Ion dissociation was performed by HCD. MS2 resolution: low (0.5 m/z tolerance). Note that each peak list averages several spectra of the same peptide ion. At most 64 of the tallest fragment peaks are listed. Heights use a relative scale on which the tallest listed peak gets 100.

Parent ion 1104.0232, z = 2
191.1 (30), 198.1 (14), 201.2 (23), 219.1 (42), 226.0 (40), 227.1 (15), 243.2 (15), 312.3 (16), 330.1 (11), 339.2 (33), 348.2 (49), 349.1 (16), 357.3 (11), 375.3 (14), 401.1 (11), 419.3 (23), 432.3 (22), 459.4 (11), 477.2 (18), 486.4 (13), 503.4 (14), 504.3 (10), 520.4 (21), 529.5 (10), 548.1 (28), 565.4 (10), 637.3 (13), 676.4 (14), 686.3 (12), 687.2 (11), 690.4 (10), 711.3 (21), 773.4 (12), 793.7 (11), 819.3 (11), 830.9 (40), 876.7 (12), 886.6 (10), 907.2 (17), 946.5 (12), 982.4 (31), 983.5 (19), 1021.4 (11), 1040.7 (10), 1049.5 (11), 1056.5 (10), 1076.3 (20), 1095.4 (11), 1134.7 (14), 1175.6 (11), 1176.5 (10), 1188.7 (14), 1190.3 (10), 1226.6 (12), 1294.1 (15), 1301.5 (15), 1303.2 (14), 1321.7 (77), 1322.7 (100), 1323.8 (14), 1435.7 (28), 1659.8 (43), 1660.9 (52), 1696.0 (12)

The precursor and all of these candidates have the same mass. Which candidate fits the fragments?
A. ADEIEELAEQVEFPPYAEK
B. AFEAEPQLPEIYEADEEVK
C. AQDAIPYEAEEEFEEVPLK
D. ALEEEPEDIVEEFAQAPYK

AFEAEPQLPEIYEADEEVK, labeled B. Ion types: b and y; matched: 2 for A, 15 for B, 2 for C and 0 for D.

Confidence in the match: confident, 99%
Fragment assignments: [(1321.7, "y11"), (1660.9, "y14 M+1"), (348.2, "b3"), (1659.8, "y14"), (219.1, "b2"), (830.9, "y14^2+"), (982.4, "y8"), (191.1, "a2"), (201.2, "b2-H2O"), (419.3, "b4"), (983.5, "b9"), (375.3, "y3"), (773.4, "b7"), (401.1, "b4-H2O"), (330.1, "b3-H2O"), (819.3, "y7"), (886.6, "b8"), (504.3, "y4"), (690.4, "y6")]